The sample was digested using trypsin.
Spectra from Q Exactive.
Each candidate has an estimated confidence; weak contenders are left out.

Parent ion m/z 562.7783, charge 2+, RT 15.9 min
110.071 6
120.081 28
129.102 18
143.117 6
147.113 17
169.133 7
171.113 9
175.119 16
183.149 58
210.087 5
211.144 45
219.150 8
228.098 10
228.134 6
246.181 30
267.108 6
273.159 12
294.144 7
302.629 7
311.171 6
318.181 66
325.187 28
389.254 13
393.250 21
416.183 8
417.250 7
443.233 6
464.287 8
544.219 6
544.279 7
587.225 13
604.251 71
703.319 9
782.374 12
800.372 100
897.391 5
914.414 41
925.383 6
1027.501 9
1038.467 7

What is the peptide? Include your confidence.
PLNPVPGC[+57.0215]DR - 0.99

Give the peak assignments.
y7 (800.372), y5 (604.251), a2 (183.149), b2 (211.144), y8 (914.414), b3 (325.187), y1 (175.119), y5-17 (587.225), y9 (1027.501), y6 (703.319), y5(2+) (302.629), internal LN (228.134), internal NPV (311.171), y8-17 (897.391)

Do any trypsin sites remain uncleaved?
Zero.

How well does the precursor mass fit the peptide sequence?
Calculated m/z 562.7795 implies an error of -2.1 ppm.

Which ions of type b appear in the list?
b2 and b3.

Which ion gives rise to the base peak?
m/z 800.372 = y7; the last 7 residues (PVPGCDR), charge 1+.